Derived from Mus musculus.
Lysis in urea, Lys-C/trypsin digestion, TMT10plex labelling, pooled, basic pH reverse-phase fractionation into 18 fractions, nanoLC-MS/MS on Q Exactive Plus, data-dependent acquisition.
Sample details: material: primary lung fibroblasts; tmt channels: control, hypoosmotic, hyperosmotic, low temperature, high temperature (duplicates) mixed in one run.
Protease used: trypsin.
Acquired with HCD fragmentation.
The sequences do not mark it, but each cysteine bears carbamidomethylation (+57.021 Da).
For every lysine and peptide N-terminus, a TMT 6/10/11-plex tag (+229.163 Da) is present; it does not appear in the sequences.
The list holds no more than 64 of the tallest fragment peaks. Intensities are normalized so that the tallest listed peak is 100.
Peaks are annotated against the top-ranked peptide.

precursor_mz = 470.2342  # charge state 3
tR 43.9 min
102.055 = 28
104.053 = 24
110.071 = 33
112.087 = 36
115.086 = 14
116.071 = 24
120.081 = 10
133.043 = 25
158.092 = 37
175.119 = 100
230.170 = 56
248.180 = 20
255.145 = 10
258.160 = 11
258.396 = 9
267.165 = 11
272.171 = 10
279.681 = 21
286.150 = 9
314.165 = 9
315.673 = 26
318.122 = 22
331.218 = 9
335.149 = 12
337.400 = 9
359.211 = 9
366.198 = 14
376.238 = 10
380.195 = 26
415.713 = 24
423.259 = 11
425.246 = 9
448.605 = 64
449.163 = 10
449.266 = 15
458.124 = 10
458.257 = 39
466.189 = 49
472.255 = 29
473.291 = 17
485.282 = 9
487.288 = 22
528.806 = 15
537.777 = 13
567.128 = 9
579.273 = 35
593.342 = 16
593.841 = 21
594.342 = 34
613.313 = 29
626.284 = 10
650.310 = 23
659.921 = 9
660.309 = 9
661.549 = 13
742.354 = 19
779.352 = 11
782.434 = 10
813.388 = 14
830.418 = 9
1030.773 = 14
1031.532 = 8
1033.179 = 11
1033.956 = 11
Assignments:
| m/z | ion |
|---|---|
| 175.119 | y1+ |
| 335.149 | y2+ |
| 466.189 | y3+ |
| 579.273 | y4+ |
| 650.310 | y5+ |
| 779.352 | y6+ |
| 359.211 | b1+ |
| 258.160 | b2++ |
| 315.673 | b3++ |
| 380.195 | b4++ |
| 830.418 | b5+ |
| 415.713 | b5++ |
| 472.255 | b6++ |
| 537.777 | b7++ |
| 158.092 | y1-NH3+ |
| 318.122 | y2-NH3+ |
| 449.163 | y3-NH3+ |
| 613.313 | b3-NH3+ |
| 742.354 | b4-NH3+ |
| 813.388 | b5-NH3+ |
| 331.218 | a1+ |
| 102.055 | imm E |
| 104.053 | imm M |
| 112.087 | imm R-NH3 |
| 133.043 | imm C(cam) |
| 230.170 | tag ion |
Top hit: ERDEAIMCR, 0.99
Mods: only the fixed ones
Mass error: +0.4 ppm
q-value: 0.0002
Order taken from the database: none